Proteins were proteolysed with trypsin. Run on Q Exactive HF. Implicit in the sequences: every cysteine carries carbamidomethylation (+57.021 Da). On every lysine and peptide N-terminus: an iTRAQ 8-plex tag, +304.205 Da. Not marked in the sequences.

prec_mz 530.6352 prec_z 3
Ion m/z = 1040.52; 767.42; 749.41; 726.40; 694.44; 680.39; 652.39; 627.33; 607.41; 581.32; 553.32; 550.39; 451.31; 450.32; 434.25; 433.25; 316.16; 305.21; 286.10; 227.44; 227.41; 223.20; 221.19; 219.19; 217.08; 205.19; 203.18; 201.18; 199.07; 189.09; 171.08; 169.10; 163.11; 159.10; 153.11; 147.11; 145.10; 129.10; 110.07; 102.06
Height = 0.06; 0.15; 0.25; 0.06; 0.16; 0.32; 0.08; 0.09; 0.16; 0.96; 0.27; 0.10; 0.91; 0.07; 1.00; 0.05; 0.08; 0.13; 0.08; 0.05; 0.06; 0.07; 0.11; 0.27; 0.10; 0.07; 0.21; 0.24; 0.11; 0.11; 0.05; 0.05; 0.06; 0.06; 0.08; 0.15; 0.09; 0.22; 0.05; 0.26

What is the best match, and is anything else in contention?
- EFVSESGVK: 0.99

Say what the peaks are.
102.06 immonium E, 189.09 internal SE-28, 199.07 internal SE-18, 217.08 internal SE, 305.21 tag ion, 434.25 b_1, 451.31 y_1, 550.39 y_2, 553.32 a_2, 581.32 b_2, 607.41 y_3, 652.39 a_3, 680.39 b_3, 694.44 y_4, 749.41 b_4-18, 767.42 b_4, 1040.52 b_7

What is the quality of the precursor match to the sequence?
The calculated value is m/z 530.6380, and the resulting error is -5.3 ppm.